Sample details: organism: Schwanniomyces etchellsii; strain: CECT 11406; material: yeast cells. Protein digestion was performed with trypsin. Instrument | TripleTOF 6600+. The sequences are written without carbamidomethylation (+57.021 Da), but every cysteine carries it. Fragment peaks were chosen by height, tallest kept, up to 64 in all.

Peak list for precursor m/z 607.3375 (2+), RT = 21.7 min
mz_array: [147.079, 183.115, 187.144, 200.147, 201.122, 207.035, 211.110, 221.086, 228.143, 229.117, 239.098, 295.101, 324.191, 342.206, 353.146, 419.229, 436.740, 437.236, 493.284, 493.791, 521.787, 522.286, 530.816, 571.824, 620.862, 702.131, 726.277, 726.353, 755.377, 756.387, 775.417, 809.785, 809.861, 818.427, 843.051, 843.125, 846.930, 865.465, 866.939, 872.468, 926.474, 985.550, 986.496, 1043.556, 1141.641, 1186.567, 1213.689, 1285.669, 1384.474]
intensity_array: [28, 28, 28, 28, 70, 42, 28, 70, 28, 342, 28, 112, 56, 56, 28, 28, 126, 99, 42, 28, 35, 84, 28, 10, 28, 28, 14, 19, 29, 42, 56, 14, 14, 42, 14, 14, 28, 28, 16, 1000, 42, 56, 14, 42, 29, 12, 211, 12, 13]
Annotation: a2 201.122 | b2-H2O 211.110 | b2 229.117 | b3-H2O 324.191 | b3 342.206 | y8^2 436.740 | y9^2 493.284 | b7 726.353 | y7 775.417 | y8 872.468 | y9 985.550
First choice: EVIPSAEEVLK (confidence 90%)
PTMs: none | Precursor error: +0.2 ppm | Backbone bonds with an ion: 4 of 10 | Measured neutral mass: 1212.660 Da